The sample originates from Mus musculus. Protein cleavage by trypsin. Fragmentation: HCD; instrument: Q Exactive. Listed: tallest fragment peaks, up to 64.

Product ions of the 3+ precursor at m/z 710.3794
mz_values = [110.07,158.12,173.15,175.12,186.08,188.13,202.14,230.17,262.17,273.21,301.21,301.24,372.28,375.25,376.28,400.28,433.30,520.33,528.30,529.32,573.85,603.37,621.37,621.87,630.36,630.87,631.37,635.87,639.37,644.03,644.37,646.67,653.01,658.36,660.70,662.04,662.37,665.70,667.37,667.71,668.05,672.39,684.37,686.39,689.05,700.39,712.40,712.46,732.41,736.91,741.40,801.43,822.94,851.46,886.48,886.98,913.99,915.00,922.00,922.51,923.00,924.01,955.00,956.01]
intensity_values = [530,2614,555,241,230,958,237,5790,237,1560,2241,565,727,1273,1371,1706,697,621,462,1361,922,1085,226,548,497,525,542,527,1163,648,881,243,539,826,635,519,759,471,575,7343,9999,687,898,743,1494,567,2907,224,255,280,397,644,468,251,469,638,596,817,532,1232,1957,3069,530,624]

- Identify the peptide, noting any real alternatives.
  1) (+229.16)-AVEEM(+15.99)NGK(+229.16)EM(+15.99)SGK(+229.16) - 99%

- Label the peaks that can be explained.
  - cleaved tag, 230.17
- a1, 273.21
- b1, 301.21
- a2, 372.28
- y1, 376.28
- b2, 400.28
- y2, 433.30
- y3, 520.33
- b3, 529.32
- y4-CH4SO, 603.37
- a4, 630.36
- b4, 658.36
- y4, 667.37
- parent-CH4SO+++, 689.05
- y5-CH4SO, 732.41
- b5-CH4SO, 741.40

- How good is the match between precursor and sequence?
  The m/z calculates to 710.3777, so the error is +2.4 ppm.

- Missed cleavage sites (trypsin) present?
  1, C-terminal to K8.

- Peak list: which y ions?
  y1, y2, y3 and y4.

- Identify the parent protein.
  Polyadenylate-binding protein (Pabpc4, Q6PHQ9), residues 247 to 259.